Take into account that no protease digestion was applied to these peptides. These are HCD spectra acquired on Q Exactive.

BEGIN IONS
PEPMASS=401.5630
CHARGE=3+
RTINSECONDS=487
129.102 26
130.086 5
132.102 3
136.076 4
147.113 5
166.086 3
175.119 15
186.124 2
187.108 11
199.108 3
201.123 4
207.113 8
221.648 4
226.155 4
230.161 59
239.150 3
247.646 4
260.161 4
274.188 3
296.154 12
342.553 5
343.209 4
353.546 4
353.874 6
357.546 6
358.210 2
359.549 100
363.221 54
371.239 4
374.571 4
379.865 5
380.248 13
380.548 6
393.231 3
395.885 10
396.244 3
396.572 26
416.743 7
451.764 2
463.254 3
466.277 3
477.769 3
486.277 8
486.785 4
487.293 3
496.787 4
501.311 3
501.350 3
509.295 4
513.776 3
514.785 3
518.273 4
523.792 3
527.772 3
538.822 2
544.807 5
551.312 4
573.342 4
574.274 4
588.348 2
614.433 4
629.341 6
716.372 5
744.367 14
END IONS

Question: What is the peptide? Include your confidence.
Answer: DVRFPEKRR, 0.98

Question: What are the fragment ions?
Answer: 175.119 [y1], 187.108 [a2], 221.648 [y3-NH3 2+], 230.161 [y3 2+], 343.209 [y5 2+], 363.221 [y8 3+], 395.885 [p-NH3 3+], 416.743 [y6 2+], 486.277 [y7-NH3 2+], 514.785 [b8 2+], 518.273 [b4], 716.372 [a6], 744.367 [b6]